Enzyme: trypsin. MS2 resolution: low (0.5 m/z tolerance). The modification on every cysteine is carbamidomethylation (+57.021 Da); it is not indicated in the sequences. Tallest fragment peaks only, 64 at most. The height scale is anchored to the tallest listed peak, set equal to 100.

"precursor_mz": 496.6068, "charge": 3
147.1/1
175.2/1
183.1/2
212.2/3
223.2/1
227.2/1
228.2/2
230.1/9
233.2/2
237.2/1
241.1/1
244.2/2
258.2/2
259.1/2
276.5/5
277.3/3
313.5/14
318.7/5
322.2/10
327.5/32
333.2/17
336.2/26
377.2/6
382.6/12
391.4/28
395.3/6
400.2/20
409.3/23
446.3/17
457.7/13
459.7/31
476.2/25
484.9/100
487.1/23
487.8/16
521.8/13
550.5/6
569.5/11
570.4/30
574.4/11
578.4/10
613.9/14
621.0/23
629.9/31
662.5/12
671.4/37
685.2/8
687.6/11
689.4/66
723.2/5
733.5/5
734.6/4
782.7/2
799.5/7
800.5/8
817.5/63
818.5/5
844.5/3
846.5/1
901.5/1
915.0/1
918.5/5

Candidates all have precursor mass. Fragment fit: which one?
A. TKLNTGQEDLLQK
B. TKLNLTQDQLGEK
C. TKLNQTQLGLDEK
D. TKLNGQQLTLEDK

B, which is TKLNLTQDQLGEK. b and y ion matches: 6 for A, 21 for B, 7 for C and 9 for D.

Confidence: high, 99%
Annotation:
y6	689.4
y7	817.5
b6 or b12^2+	671.4
b6-H2O^2+	327.5
y8^2+	459.7
y11^2+	629.9
b5	570.4
b7-H2O^2+	391.4
b6^2+ or y6-H2O^2+	336.2
y11-H2O^2+	621.0
y7^2+	409.3
b7^2+ or y7-H2O^2+	400.2
y4	446.3
y3	333.2
b9^2+	521.8
b12-H2O^2+	662.5
b10-H2O^2+	569.5
y5	574.4
b10^2+	578.4
b2	230.1
y7-NH3	800.5
y8	918.5
y7 iso1	818.5
b2-H2O	212.2
y2-H2O	258.2